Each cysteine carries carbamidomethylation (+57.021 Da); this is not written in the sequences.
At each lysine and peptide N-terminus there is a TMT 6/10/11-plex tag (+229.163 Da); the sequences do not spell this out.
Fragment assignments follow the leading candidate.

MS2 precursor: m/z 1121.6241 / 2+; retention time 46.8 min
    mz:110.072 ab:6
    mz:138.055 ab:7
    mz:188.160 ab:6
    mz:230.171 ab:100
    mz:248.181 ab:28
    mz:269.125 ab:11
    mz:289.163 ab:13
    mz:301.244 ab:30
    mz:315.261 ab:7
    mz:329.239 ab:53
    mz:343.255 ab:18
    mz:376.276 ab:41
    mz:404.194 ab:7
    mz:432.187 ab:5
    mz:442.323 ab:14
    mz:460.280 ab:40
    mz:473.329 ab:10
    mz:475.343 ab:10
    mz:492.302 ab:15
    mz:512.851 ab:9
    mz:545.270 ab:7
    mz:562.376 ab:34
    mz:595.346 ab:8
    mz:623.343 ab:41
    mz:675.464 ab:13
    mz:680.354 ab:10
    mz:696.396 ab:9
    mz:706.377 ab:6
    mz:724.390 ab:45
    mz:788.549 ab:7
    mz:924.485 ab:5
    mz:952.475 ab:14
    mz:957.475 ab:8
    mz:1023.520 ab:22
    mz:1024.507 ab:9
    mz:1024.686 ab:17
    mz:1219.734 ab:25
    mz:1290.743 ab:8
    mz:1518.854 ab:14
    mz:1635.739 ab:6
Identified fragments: 376.28 (y1), 475.34 (y2), 562.38 (y3), 675.46 (y4), 788.55 (y5), 1219.73 (y9), 1518.85 (y12), 329.24 (b1), 460.28 (b2), 623.34 (b3), 724.39 (b4), 952.48 (b6), 1023.52 (b7), 706.38 (b4-H2O), 301.24 (a1), 595.35 (a3), 696.40 (a4), 924.49 (a6), 269.13 (int PGN), 432.19 (int PGNY), 545.27 (int PGNYL), 230.17 (cleaved tag)
Proposed peptide: VMYTPMAPGNYLISVK (prob. 0.99)
Intensity explained: 73%; Bonds covered: 11 of 15; Source protein: Filamin-B (FLNB, O75369); Position in protein: 2440-2455; Stretches of unproven order: P5-M6, P8-Y11

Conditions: This sample is of Homo sapiens origin. Recorded for this sample: run type: fraction series; material: synovial tissue; mixed groups: rheumatoid arthritis pools and osteoarthritis pools; extract: high pH reversed-phase peptide fraction. Enzymatic digestion was performed using trypsin. Instrument: Q Exactive, HCD.